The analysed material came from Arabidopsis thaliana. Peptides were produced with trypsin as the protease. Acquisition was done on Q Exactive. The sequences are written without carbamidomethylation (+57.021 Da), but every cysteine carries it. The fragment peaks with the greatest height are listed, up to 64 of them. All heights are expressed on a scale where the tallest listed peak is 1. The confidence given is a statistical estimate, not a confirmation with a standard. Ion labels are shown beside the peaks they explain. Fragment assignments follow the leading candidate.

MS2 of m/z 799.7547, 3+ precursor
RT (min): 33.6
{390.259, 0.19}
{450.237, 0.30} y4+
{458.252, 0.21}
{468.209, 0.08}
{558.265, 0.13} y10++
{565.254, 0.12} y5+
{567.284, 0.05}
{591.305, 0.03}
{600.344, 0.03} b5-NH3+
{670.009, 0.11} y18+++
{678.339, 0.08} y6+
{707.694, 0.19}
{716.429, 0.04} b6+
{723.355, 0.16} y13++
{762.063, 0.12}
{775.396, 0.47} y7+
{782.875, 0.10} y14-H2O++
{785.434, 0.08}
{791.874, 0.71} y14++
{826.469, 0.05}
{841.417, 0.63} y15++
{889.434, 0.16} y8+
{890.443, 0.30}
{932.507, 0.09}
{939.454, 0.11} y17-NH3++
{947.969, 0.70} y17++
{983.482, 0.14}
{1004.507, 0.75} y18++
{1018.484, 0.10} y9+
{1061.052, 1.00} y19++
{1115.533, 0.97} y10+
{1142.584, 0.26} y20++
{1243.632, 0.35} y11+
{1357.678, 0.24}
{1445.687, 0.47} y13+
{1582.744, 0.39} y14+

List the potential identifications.
LYLLNVVHSDKPENPLDSSTR
ID confidence: 99%